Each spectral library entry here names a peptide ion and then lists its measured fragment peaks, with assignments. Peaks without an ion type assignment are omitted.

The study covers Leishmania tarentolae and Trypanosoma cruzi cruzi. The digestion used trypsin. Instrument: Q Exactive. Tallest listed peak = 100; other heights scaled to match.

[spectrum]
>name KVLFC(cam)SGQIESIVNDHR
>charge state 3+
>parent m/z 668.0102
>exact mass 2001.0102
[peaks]
175.1184 / 44 (y1), 312.1766 / 100 (y2), 541.2457 / 46 (y4), 640.3156 / 93 (y5), 735.3846 / 18 (b6), 823.4077 / 22 (y7-NH3), 840.4360 / 83 (y7), 887.9287 / 28 (y15^2+)
920.4617 / 95 (b8), 951.4626 / 22 (y8-H2O), 969.4697 / 76 (y8), 1082.5577 / 24 (y9), 1249.6168 / 25 (b11)
Confidence: 0.99

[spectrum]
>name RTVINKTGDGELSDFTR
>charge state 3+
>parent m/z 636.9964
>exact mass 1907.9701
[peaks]
175.1178 / 54 (y1), 398.2429 / 46 (b7-H2O^2+), 423.2333 / 58 (y3), 442.3155 / 51 (a4), 470.3063 / 82 (b4), 584.3548 / 98 (b5), 625.2919 / 80 (y5), 631.3266 / 100 (parent-NH3^3+)
712.4451 / 44 (b6), 738.3788 / 80 (y6), 924.4418 / 92 (y8), 1096.4836 / 77 (y10), 1097.4893 / 81 (y10 isotope)
Confidence: 0.99